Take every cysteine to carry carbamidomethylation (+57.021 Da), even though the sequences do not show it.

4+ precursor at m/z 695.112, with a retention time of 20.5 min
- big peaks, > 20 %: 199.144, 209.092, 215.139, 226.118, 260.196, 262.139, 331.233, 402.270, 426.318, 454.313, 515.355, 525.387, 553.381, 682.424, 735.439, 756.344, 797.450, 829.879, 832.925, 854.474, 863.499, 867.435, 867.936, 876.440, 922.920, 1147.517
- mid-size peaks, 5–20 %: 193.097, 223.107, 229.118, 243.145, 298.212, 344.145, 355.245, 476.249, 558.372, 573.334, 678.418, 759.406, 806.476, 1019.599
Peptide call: RVVVVEDGPTLTHGGM[+15.9949]SYGAGYIAAIK - 99%
PTMs: oxidation on M16
Chemical formula: C123H197N33O38S
Theoretical neutral mass: 2776.4218 Da
Cleavages seen: 17 of 26
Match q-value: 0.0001
Source protein: CobW/HypB/UreG nucleotide-binding domain-containing protein (COPRO5265_1089, B5Y9F3)
Neutral mass: 2776.419 Da
Order not fixed by the main ion series: R1-V3, P9-G15, I26-K27
Assignments:
* 199.144 = int(VV)
* 215.139 = int(TL)
* 229.118 = int(VE)
* 260.196 = y2+
* 298.212 = int(VVV)
* 331.233 = y3+
* 344.145 = int(VED)
* 355.245 = b3+
* 402.270 = y4+
* 426.318 = a4+
* 454.313 = b4+
* 515.355 = y5+
* 525.387 = a5+
* 553.381 = b5+
* 678.418 = y6+
* 682.424 = b6+
* 735.439 = y7+
* 759.406 = b15++
* 797.450 = b7+
* 806.476 = y8+
* 832.925 = b16++
* 854.474 = b8+
* 863.499 = y9+
* 867.435 = b17-H2O++
* 867.936 = b17-H2O++ M+1
* 876.440 = b17++

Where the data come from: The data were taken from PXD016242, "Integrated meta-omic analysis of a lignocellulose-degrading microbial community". The sample: organism: SEM1b microbial consortium (Ruminiclostridium thermocellum, Coprothermobacter proteolyticus, Methanothermobacter thermautotrophicus and others); material: cells from culture; medium: spruce cellulose medium; time: 18 h. Digestion protease: trypsin. Note that the data were acquired on Q Exactive with HCD fragmentation.